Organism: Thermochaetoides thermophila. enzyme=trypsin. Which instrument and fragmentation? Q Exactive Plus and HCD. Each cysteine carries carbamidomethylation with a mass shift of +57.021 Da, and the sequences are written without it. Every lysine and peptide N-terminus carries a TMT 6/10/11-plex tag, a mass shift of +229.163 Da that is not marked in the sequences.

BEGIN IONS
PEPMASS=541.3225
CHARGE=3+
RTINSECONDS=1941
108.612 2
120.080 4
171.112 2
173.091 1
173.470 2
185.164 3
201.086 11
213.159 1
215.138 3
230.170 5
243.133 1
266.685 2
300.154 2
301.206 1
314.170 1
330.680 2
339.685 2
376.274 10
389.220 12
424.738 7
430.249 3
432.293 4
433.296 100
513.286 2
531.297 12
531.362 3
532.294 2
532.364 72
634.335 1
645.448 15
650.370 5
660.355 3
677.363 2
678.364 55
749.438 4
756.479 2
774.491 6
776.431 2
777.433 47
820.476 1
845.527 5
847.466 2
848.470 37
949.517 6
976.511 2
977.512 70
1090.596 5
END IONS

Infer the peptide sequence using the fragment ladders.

The neutral mass calculated from the precursor m/z 541.3225 and charge 3+ is 1620.946 Da.

Reading the y ions from the C-terminus, with water plus a proton (19.018) as the start:
y1 376.274: +357.256 = K(+229.16)
y2 433.296: +57.022 = G
y3 532.364: +99.068 = V
y4 645.448: +113.084 = L/I
y5 774.491: +129.043 = E
y6 845.527: +71.036 = A
Beyond the last y ion, up to the whole peptide (MH+): 776.43 = a stretch of undetermined residues

b series from the N-terminal end, starting value H+ (1.007):
b1 301.206: +300.199 = A with the terminal +229.16
b2 430.249: +129.043 = E
b3 531.297: +101.048 = T
b4 678.364: +147.067 = F
b5 777.433: +99.069 = V
b6 848.470: +71.037 = A
b7 977.512: +129.042 = E
b8 1090.596: +113.084 = L/I
The last b ion falls 513.35 short of MH+ minus water, which corresponds to tentatively K(+229.16) + R, order unknown

This spectrum was matched to AETFVAEIVGK, which has a computed mass of 1620.949 Da. Telling L from I takes more than these masses.

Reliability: very strong
Ions assigned:
imm(F)	120.080
internal VA	171.112
internal AE-CO	173.091
internal IV-CO	185.164
internal AE	201.086
internal IV	213.159
internal EI-CO	215.138
tag ion	230.170
internal EI	243.133
y3++	266.685
internal VAE	300.154
b1	301.206
internal AEI	314.170
y1	376.274
b2	430.249
y2	433.296
b3-H2O	513.286
b3	531.297
y3	532.364
y4	645.448
a4	650.370
b4-H2O	660.355
b4	678.364
a5	749.438
y5-H2O	756.479
y5	774.491
b5	777.433
a6	820.476
y6	845.527
b6	848.470
a7	949.517
b7	977.512
b8	1090.596